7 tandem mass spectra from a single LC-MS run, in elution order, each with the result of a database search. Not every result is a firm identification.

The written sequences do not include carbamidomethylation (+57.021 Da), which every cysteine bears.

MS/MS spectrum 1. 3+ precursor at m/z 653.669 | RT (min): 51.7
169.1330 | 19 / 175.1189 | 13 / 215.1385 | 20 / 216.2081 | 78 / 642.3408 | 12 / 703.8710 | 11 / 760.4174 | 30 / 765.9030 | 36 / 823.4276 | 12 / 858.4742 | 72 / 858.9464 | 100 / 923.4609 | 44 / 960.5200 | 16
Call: IEADSNNVRPLFINNSR
Assignment confidence: 90%
Peak assignments:
y1: 175.1189
a2: 215.1385
y13^2: 765.9030
y14^2: 823.4276
y15^2: 858.9464
y16^2: 923.4609
y8: 960.5200

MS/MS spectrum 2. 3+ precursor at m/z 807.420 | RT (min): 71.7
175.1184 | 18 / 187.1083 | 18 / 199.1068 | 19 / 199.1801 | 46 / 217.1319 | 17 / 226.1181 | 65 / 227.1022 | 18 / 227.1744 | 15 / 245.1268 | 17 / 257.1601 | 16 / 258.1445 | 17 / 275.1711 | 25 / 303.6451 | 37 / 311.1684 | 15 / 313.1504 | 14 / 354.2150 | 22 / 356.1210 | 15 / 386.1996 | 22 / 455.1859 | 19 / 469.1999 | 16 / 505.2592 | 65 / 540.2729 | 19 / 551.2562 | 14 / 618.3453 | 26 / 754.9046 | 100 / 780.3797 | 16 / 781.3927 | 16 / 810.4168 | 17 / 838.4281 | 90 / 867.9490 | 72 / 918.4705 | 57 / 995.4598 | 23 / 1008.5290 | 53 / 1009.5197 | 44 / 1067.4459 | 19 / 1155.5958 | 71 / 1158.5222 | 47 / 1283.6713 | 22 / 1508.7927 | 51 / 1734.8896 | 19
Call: VSGNNLTPEPQKFGIGYITEQK
Assignment confidence: 90%
Peak assignments:
b2: 187.1083
internal TP: 199.1068
b3-18: 226.1181
internal PE: 227.1022
y2-18: 257.1601
y2-17: 258.1445
y2: 275.1711
y3-18: 386.1996
b5-17: 455.1859
y4: 505.2592
y5: 618.3453
y13^2: 754.9046
y6: 781.3927
y14-18^2: 810.4168
y7: 838.4281
y15^2: 867.9490
y16^2: 918.4705
y9: 1008.5290
y10: 1155.5958
y11: 1283.6713
y13: 1508.7927
y15: 1734.8896

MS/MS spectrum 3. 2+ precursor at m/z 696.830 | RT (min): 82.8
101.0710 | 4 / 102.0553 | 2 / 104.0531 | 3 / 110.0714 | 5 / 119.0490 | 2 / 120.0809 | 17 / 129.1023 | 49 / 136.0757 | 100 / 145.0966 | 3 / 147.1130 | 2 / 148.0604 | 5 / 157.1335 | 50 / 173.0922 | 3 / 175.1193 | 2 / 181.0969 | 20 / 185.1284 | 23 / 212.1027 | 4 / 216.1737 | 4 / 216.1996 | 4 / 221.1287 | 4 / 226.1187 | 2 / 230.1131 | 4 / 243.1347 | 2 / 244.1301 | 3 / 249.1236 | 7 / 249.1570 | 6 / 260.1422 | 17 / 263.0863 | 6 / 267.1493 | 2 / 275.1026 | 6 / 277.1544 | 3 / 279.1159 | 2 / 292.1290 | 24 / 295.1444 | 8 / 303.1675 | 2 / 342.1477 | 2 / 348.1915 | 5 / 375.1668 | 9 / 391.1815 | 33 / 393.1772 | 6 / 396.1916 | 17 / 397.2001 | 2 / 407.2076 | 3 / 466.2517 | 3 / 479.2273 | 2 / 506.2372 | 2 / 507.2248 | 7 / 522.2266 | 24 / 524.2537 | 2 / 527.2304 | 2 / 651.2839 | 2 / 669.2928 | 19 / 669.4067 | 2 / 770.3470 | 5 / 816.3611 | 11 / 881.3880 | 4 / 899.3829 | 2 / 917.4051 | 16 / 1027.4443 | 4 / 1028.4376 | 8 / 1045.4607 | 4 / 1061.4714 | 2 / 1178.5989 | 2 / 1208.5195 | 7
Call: ALYQTFFMKDE
Assignment confidence: 99%
Peak assignments:
imm Q: 101.0710
imm E: 102.0553
imm M: 104.0531
imm F: 120.0809
imm Y: 136.0757
y1: 148.0604
a2: 157.1335
b2: 185.1284
internal QT-18: 212.1027
internal TF-28: 221.1287
internal QT: 230.1131
internal KD: 244.1301
internal TF: 249.1236
internal MK: 260.1422
y2: 263.0863
internal FF-28: 267.1493
internal LY: 277.1544
internal FM: 279.1159
internal YQ: 292.1290
internal FF: 295.1444
b3: 348.1915
internal MKD: 375.1668
y3: 391.1815
internal YQT: 393.1772
internal TFF: 396.1916
internal FMK: 407.2076
y4: 522.2266
internal QTFF: 524.2537
internal TFFM: 527.2304
y5-18: 651.2839
y5: 669.2928
y6: 816.3611
y7-18: 899.3829
y7: 917.4051
y8-18: 1027.4443
y8-17: 1028.4376
y8: 1045.4607
y9: 1208.5195

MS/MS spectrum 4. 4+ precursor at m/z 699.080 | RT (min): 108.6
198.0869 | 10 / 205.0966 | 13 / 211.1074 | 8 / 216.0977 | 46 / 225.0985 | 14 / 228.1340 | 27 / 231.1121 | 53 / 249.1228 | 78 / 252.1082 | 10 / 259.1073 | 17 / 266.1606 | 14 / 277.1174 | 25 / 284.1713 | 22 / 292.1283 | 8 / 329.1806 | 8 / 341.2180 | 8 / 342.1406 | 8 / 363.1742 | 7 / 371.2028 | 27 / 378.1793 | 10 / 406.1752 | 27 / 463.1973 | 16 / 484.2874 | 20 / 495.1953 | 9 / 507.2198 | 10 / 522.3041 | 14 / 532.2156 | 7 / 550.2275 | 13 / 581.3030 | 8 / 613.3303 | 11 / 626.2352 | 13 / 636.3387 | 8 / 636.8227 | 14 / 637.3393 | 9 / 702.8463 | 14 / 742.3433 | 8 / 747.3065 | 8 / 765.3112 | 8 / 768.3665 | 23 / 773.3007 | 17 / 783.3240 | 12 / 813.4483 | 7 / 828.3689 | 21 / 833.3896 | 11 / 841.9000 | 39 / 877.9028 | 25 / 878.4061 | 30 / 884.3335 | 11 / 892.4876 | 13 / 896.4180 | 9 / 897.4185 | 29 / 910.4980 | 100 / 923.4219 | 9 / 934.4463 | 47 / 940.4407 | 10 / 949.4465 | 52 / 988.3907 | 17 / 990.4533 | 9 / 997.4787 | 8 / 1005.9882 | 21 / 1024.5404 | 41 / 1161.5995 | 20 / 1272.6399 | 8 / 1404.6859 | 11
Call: EFFGSSQLSQFMDQHNPLSELSHK
Assignment confidence: 99%
Peak assignments:
internal SQ-18: 198.0869
internal FG: 205.0966
internal SQ: 216.0977
internal SH: 225.0985
a2: 249.1228
internal HN: 252.1082
b2-18: 259.1073
y2-18: 266.1606
b2: 277.1174
y2: 284.1713
internal FGS: 292.1283
internal SQL: 329.1806
y3: 371.2028
b3-18: 406.1752
b4-18: 463.1973
y4: 484.2874
internal DQHN: 495.1953
b5-18: 550.2275
y10^2: 581.3030
y5: 613.3303
y11-17^2: 636.8227
y12^2: 702.8463
y13^2: 768.3665
b7: 783.3240
y7: 813.4483
y14-17^2: 833.3896
y14^2: 841.9000
b8-18: 878.4061
y8-18: 892.4876
b8: 896.4180
y15-17^2: 897.4185
y8: 910.4980
y16-18^2: 940.4407
y16^2: 949.4465
y17-17^2: 997.4787
y17^2: 1005.9882
y9: 1024.5404
y10: 1161.5995
y11-17: 1272.6399
y12: 1404.6859

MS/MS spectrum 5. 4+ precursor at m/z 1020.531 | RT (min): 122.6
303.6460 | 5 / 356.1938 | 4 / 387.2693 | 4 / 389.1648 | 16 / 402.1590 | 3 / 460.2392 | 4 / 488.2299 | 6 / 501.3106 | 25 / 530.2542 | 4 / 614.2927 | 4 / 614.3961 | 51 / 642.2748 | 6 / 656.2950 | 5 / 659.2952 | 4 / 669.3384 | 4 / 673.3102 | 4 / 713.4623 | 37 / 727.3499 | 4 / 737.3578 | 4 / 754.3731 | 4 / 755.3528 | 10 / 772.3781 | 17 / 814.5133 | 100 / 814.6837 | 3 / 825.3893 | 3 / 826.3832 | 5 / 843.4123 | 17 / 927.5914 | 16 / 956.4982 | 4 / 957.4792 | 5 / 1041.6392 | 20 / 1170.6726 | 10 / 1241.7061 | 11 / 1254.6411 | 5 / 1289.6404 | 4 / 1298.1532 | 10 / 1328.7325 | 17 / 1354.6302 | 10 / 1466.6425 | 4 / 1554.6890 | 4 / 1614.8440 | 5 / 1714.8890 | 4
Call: VSSDVGNIAIQNSSLSNIDVVDHTGDISAENLTVLNLVR
Assignment confidence: 90%
Peak assignments:
y3: 387.2693
b4: 389.1648
internal SAEN: 402.1590
a5: 460.2392
b5: 488.2299
y4: 501.3106
y5: 614.3961
b7-17: 642.2748
b7: 659.2952
y6: 713.4623
b8-18: 754.3731
b8-17: 755.3528
b8: 772.3781
y7: 814.5133
b9-17: 826.3832
b9: 843.4123
y8: 927.5914
b10: 956.4982
y9: 1041.6392
y10: 1170.6726
y11: 1241.7061
y12: 1328.7325
b14-18: 1354.6302

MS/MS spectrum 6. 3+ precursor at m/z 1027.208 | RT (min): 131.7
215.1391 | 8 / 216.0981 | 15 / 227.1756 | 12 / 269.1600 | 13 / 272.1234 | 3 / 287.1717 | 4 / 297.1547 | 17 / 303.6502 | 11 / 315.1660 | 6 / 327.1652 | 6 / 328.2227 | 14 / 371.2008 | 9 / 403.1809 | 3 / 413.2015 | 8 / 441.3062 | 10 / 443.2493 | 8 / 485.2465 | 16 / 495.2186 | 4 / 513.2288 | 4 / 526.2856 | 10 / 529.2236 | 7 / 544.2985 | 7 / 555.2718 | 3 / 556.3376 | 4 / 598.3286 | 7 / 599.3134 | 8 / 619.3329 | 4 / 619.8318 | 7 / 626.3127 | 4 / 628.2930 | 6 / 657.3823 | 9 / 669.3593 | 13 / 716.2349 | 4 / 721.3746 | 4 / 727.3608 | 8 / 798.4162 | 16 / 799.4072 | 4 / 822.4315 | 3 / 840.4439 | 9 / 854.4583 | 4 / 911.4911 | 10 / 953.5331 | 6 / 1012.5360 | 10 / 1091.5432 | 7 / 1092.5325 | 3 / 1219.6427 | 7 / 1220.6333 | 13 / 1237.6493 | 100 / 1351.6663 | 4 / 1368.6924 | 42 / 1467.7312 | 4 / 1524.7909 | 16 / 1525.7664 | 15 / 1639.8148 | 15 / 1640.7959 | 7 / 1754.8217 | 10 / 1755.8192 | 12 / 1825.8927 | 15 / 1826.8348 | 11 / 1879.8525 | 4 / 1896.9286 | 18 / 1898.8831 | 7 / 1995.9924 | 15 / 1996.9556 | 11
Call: GASVTDITILIVAADDGVMPQTIEAINHSK
Assignment confidence: 99%
Peak assignments:
internal IT: 215.1391
b3: 216.0981
internal IL: 227.1756
internal DGV: 272.1234
a4: 287.1717
b4-18: 297.1547
b4: 315.1660
internal PQT: 327.1652
internal ITI: 328.2227
y3: 371.2008
internal SVTD: 403.1809
internal ITIL: 441.3062
internal DITI: 443.2493
y4: 485.2465
b6-18: 513.2288
y5: 598.3286
y11^2: 619.3329
b7-18: 626.3127
y6: 669.3593
b8-18: 727.3608
y7: 798.4162
b9-18: 840.4439
y8: 911.4911
b10-18: 953.5331
y9: 1012.5360
y11-18: 1219.6427
y11-17: 1220.6333
y11: 1237.6493
y12-17: 1351.6663
y12: 1368.6924
y28-17^2: 1467.7312
y14: 1524.7909
y15: 1639.8148
y16: 1754.8217
y16 M+1: 1755.8192
y17: 1825.8927
y18-17: 1879.8525
y18: 1896.9286
y19: 1995.9924

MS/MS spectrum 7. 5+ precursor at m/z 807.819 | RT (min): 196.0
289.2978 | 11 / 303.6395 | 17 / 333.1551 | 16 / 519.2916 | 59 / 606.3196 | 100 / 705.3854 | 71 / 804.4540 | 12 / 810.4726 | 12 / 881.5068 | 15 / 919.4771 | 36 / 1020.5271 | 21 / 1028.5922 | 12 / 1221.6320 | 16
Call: TIPQGLTSLLAFNAANSLEDNLVAMTESLTDVVSGSVTR
Assignment confidence: 60%
Peak assignments:
internal AFN: 333.1551
y5: 519.2916
y6: 606.3196
y7: 705.3854
y8: 804.4540
y9: 919.4771
y10: 1020.5271

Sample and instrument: The biological material was derived from Streptococcus mutans serotype C. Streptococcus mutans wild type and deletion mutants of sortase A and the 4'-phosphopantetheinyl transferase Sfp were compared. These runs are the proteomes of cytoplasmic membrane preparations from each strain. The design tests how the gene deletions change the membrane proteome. Sample conditions: material: cytoplasmic membrane; medium: Terleckyj defined medium; genotype: srtA deletion. Proteins were digested with trypsin. Instrument | Q Exactive HF.